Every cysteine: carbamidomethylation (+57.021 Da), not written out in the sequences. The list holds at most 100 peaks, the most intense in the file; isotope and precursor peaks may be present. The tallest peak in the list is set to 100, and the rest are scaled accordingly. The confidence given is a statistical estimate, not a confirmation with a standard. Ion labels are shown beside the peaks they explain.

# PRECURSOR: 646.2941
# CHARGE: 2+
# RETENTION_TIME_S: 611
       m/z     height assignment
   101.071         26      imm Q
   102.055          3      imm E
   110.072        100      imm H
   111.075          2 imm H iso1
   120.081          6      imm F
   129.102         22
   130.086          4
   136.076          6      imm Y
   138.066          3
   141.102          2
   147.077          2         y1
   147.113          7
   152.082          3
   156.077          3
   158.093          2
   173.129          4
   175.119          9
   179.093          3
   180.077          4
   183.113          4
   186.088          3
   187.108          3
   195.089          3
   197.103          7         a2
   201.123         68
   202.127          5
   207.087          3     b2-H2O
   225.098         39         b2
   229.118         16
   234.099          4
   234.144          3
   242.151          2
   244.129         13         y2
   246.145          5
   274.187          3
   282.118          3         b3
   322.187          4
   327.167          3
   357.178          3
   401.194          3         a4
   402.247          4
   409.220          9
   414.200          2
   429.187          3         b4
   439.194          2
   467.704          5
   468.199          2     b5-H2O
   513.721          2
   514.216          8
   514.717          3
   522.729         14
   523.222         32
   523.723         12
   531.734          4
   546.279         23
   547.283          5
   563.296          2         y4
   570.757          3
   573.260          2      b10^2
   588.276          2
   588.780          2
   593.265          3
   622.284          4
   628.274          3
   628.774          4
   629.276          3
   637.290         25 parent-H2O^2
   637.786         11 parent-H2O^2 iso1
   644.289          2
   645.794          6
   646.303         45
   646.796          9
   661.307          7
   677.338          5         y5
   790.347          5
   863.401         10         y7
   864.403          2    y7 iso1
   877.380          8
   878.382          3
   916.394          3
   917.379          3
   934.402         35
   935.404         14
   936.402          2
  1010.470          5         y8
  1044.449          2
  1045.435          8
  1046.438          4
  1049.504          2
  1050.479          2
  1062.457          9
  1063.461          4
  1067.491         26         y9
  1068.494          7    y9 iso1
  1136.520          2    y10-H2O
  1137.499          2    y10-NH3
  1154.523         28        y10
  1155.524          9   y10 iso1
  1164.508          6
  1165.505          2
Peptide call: HSGFGENYRPQ
Confidence: secure
Modified residues: none
Molecular formula: C56H78N18O18
Mass error: -0.4 ppm
Intensity explained: 40%
Cleavages seen: 8 of 10
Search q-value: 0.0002
Source protein: Elongation factor Tu, mitochondrial (TUF1, P02992)
Protein's organism: Saccharomyces cerevisiae
Neutral mass: 1290.574 Da
Termini: one end was not made by the enzyme
Stretches of unproven order: G5-E6, Y8-R9

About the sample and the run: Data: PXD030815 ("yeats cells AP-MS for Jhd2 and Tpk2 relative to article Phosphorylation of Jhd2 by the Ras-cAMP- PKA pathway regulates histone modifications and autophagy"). The biological material was derived from Saccharomyces cerevisiae. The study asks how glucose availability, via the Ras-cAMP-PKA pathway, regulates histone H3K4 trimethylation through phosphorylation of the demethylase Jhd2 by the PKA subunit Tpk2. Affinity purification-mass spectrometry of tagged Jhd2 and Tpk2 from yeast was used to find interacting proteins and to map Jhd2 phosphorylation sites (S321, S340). Yeast grown in YPD to OD600 1.0; bead-beater lysis; anti-FLAG or IgG bead pull-down of tagged bait; on-bead reduction, alkylation, trypsin digestion; C18 desalting; nanoLC (PepMap C18, 70 min gradient) on Q Exactive HF, DDA; Proteome Discoverer search with phosphosites. Protease: trypsin. Measured on Q Exactive HF (HCD).